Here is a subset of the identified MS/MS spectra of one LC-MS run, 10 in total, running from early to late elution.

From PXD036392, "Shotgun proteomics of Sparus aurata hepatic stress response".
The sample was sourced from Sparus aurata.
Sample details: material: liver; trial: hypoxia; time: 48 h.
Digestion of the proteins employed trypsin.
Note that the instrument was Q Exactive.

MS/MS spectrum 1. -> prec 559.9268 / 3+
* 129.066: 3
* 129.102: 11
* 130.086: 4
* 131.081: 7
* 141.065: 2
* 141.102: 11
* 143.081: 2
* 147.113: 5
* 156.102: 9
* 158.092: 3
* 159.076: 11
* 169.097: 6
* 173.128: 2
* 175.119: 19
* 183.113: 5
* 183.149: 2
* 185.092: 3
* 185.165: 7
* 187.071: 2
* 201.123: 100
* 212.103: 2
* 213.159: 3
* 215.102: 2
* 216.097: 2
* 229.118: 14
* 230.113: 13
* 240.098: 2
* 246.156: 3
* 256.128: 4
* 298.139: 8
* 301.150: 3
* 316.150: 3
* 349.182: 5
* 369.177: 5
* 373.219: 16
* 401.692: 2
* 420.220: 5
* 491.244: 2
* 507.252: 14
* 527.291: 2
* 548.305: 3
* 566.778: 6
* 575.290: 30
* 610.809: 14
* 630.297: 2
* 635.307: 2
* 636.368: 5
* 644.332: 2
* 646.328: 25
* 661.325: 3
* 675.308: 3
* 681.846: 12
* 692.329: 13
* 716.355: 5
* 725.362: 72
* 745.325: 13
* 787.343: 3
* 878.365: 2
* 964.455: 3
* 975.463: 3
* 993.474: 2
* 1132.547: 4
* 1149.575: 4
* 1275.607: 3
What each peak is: y1 (175.119), y5 (507.252), y7 (692.329), a2 (185.165), y4 (420.220), y3 (349.182), y7-NH3 (675.308), y1-NH3 (158.092), b8 (787.343), b2 (213.159), y6 (635.307), y8-H2O++ (401.692)
Match: LVGEGESDAQGQSASSR
Est. probability: 90%
Bond coverage: 8 of 16; Precursor neutral mass: 1676.759 Da; Residues whose order the peaks leave open: L1-V2, G3-D8, A9-Q10

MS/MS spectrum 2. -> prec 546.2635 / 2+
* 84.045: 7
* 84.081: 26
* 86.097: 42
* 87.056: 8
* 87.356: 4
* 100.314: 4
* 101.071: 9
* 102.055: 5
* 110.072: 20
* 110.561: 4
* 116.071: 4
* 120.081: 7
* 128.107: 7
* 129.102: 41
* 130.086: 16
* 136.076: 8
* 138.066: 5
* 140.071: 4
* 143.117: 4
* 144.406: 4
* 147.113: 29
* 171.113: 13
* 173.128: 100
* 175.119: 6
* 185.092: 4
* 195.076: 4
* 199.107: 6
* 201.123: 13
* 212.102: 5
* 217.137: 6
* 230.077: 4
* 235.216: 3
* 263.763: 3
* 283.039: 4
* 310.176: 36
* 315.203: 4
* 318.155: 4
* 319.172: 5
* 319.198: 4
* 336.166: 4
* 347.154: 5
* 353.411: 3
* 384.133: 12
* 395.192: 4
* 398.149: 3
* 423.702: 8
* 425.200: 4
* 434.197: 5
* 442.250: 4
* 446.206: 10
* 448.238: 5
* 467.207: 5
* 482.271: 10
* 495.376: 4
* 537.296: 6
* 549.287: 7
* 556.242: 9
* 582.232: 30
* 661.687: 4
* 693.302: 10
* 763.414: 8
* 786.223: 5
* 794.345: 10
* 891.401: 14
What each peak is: a2 (173.128), Imm-L/I (86.097), y1-H2O (129.102), y2 (310.176), int PTHMD (582.232), y1 (147.113), Imm-K-NH3 (84.081), Imm-H (110.072), y1-NH3 (130.086), y7 (891.401), b2 (201.123), int PT-CO (171.113), int HMD (384.133), y7++ (446.206), y6 (794.345), y5 (693.302), y4 (556.242), Imm-Y (136.076), int PT (199.107), int PTHM (467.207), y5++ (347.154), y3 (425.200), int PTH (336.166), int PTH-H2O (318.155)
Match: SIPTHMDYK
Est. probability: 99%
Bond coverage: 7 of 8; Precursor neutral mass: 1090.512 Da; Residues whose order the peaks leave open: S1-I2

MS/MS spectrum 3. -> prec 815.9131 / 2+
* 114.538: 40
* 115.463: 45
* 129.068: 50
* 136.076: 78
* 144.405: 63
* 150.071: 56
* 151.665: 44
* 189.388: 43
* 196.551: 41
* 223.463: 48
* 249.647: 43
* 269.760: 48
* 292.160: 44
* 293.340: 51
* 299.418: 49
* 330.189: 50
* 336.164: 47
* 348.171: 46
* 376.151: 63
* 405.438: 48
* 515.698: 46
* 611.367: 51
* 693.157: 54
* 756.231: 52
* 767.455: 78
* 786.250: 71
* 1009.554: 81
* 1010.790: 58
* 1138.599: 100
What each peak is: y10 (1138.599), y9 (1009.554), y7 (767.455), Imm-Y (136.076), b3-H2O (376.151), y5 (611.367)
Match: YETVENQGVSHVLR
Est. probability: 90%
Bond coverage: 4 of 13; Precursor neutral mass: 1629.812 Da; Residues whose order the peaks leave open: Y1-V4, N6-Q7, G8-V9, S10-R14

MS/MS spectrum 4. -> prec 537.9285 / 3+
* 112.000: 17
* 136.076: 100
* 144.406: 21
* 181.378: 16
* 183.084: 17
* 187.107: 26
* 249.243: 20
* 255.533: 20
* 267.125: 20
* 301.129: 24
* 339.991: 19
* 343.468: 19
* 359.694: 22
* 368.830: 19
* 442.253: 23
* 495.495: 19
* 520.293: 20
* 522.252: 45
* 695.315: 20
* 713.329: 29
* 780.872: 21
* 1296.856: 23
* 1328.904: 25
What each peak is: Imm-Y (136.076), y4 (522.252), b6-H2O (713.329), b2 (301.129), y6++ (359.694)
Match: HYETVTYPVPYDK
Est. probability: 90%
Bond coverage: 3 of 12; Precursor neutral mass: 1610.764 Da; Residues whose order the peaks leave open: H1-Y2, E3-Y7, P8-V9, P10-K13

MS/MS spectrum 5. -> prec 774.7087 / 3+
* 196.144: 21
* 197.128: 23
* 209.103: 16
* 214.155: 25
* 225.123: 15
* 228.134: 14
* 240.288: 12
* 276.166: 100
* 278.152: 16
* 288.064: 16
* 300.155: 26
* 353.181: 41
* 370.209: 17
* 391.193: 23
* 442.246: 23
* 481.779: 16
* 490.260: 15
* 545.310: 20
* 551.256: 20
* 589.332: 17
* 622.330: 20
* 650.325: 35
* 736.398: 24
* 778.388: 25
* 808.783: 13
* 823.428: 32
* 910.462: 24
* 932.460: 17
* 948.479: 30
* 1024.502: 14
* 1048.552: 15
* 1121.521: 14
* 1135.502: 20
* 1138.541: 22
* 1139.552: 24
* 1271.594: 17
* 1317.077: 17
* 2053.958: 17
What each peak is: y2 (276.166), b7 (650.325), y7 (823.428), b8 (778.388), y6 (736.398), y10 isotope (1139.552), y8 (910.462), y3 (391.193), y10 (1138.541), a7 (622.330), b6 (551.256), y5 (589.332), b2 (209.103), y4 (490.260), int VQ (228.134), y9 (1024.502), y10-NH3 (1121.521)
Match: AHGDGLVQGTTFNNSSFVVDTR
Est. probability: 99%
Bond coverage: 13 of 21; Precursor neutral mass: 2321.104 Da; Residues whose order the peaks leave open: A1-H2, G3-L6, G9-F12, T21-R22

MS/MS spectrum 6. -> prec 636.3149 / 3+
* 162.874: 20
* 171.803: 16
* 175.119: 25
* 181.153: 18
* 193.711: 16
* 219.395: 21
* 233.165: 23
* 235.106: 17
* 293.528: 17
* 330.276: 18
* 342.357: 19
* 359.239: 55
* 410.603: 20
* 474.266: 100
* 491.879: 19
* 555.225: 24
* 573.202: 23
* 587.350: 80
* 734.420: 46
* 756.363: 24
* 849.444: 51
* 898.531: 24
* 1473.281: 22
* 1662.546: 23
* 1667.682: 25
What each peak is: y4 (474.266), y5 (587.350), y3 (359.239), y7 (849.444), y6 (734.420), y1 (175.119), b6 (756.363)
Match: LNEHYVNTSDFLDAIR
Est. probability: 90%
Bond coverage: 7 of 15; Precursor neutral mass: 1905.923 Da; Residues whose order the peaks leave open: L1-V6, N7-S9, A14-I15

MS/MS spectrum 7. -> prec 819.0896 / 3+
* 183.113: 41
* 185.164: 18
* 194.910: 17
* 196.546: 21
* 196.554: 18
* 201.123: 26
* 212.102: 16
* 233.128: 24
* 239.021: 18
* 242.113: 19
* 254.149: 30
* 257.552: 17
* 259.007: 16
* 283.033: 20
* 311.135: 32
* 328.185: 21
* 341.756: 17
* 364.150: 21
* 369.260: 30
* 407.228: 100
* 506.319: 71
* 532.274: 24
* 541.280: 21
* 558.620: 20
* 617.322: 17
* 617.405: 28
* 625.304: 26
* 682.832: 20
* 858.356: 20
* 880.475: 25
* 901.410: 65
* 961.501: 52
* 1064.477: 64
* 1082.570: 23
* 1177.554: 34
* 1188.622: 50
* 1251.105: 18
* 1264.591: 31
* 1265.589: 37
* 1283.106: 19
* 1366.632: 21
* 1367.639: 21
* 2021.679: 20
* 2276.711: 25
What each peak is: b4 (506.319), y8 (961.501), y10 (1188.622), b3 (369.260), y5 (617.405), b7 (880.475), b9-H2O++ (532.274), b9++ (541.280), b11-NH3++ (682.832), a2 (185.164)
Match: VIRHPNYNSWNIDNDIMLIK
Est. probability: 90%
Bond coverage: 7 of 19; Precursor neutral mass: 2454.247 Da; Residues whose order the peaks leave open: V1-R3, P5-Y7, N8-S9, N11-I12, D13-D15, I16-K20

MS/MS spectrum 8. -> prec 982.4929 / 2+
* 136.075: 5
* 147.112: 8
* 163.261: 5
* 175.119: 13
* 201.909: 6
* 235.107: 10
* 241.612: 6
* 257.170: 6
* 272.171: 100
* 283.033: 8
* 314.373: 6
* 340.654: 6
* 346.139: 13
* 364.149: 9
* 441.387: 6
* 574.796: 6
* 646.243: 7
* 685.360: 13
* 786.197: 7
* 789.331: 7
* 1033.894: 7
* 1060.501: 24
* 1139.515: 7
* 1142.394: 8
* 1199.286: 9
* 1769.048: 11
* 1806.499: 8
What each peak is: y2 (272.171), y9 (1060.501), y6 (685.360), y1 (175.119), b3-H2O (346.139), a2 (235.107), b3 (364.149), Imm-Y (136.075)
Match: DFTIADLKPYDGLQDPR
Est. probability: 90%
Bond coverage: 5 of 16; Precursor neutral mass: 1962.971 Da; Residues whose order the peaks leave open: D1-T3, I4-K8, P9-D11, G12-D15

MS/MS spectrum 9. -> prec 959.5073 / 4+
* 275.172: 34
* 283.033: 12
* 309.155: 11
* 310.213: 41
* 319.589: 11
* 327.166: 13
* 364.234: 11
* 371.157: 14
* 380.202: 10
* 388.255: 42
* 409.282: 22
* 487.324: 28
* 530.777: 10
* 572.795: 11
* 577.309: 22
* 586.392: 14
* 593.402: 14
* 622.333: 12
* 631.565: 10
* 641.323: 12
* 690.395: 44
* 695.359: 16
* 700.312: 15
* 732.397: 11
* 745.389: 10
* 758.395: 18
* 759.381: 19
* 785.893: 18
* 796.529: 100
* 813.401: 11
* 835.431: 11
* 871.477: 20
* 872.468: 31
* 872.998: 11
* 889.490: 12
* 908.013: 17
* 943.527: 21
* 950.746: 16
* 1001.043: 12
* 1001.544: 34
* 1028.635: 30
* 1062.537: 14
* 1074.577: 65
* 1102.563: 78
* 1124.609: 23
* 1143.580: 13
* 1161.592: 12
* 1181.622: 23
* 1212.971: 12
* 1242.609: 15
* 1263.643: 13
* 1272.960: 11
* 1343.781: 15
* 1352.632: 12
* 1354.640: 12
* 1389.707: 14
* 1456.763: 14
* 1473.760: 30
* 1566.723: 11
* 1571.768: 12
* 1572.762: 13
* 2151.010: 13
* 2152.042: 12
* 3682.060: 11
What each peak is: y8 (796.529), y20++ (1074.577), int PQTIHL (690.395), y4 (388.255), int VPL (310.213), y3 (275.172), b8-NH3 (872.468), b14 (1473.760), y5 (487.324), y22++ (1181.622), int PQTIH (577.309), int VPLV (409.282), y18++ (943.527), b8-H2O (871.477), b7-NH3 (759.381), b15-H2O++ (785.893), b7-H2O (758.395), y17++ (908.013), b12-NH3 (1242.609), y6 (586.392), int PLVVLA (593.402), int PTGD (371.157), b15-NH3 isotope (1572.762), int PQT (327.166), b8 (889.490), y19++ (1001.043), b15-NH3 (1571.768), int IHL (364.234), b16-H2O++ (835.431), int PQT-H2O (309.155)
Match: QAPQTIHLPTGDTLDVFDAAERYQQSGVPLVVLAGK
Est. probability: 90%
Bond coverage: 11 of 35; Precursor neutral mass: 3834.000 Da; Residues whose order the peaks leave open: Q1-L8, P9-L14, D15-V16, A20-V28, P29-L30, A34-K36

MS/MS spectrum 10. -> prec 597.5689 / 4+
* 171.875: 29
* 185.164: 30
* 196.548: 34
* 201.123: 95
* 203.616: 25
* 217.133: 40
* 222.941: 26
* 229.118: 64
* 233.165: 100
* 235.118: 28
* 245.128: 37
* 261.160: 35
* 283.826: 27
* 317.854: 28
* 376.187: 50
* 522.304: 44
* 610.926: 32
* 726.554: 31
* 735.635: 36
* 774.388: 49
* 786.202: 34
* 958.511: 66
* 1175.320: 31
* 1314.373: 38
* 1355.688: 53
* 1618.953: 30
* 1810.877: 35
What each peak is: a2 (233.165), y8 (958.511), y11 (1355.688), b3 (376.187), y6 (774.388), y4 (522.304), b2 (261.160)
Match: FLDIVPFSLPHYALHDISFR
Est. probability: 90%
Bond coverage: 6 of 19; Precursor neutral mass: 2386.246 Da; Residues whose order the peaks leave open: F1-L2, I4-L9, P10-Y12, A13-L14, H15-D16, I17-R20